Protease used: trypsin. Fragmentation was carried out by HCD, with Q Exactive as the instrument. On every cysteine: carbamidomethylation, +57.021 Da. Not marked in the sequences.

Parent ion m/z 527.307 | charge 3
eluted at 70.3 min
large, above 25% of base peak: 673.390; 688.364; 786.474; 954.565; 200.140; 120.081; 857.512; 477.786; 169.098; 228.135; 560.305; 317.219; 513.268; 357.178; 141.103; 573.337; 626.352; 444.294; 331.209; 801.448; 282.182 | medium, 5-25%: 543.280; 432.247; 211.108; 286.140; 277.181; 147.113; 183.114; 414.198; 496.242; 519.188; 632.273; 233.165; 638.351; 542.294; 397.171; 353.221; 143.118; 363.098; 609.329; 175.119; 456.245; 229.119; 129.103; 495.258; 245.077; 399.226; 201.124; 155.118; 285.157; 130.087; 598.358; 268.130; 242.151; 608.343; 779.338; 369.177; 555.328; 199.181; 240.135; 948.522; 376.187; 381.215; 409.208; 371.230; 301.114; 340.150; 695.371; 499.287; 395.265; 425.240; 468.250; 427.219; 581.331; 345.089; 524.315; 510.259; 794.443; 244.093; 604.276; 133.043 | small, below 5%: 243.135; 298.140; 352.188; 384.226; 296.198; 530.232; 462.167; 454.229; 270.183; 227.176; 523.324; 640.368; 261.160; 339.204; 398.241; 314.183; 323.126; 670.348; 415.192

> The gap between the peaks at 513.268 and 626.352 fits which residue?
Between the peaks lies a gap of 113.084, matching leucine or isoleucine (L/I), for which the residue mass is 113.084.

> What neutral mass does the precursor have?
It comes to 1578.899 Da, via (m/z − 1.00728) × 3.

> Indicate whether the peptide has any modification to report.
No modifications to list.

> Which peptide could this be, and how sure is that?
NLEVGIPALLQDGIK
Reliability: 0.99

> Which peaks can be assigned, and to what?
y6 = 673.390, y7 = 786.474, y9 = 954.565, a2 = 200.140, y8 = 857.512, y9 2+ = 477.786, int(PA) = 169.098, b2 = 228.135, y5 = 560.305, y3 = 317.219, b5 = 513.268, b3 = 357.178, int(PA-CO) = 141.103, b6 = 626.352, int(IPA) = 282.182, y5-NH3 = 543.280, y4 = 432.247, b2-NH3 = 211.108, int(EVG) = 286.140, y1 = 147.113, int(LQDG) = 414.198, b5-NH3 = 496.242, int(PALLQD) = 638.351, y5-H2O = 542.294, b6-NH3 = 609.329, b4 = 456.245, int(EV) = 229.119, y1-H2O = 129.103, b5-H2O = 495.258, int(LEVG) = 399.226, int(EV-CO) = 201.124, y1-NH3 = 130.087, a6 = 598.358, int(EVG-H2O) = 268.130, int(LQ) = 242.151, b6-H2O = 608.343, int(LL-CO) = 199.181, int(QDG) = 301.114, b3-NH3 = 340.150, int(IPAL) = 395.265, b8 = 794.443, int(QD) = 244.093, int(LE) = 243.135, int(VGI) = 270.183, int(LL) = 227.176, int(PALLQ) = 523.324, int(GIPA) = 339.204
Another precursor seems to contribute: CSDVGIFIDELGVR, 3+, precursor 527.26. Ions: y1 = 175.119, y3 = 331.209, b3 = 363.098, y4 = 444.294, b4 = 462.167, b5 = 519.188, y5 = 573.337, b6 = 632.273, y6 = 688.364, b7 = 779.338, y7 = 801.448, y8 = 948.522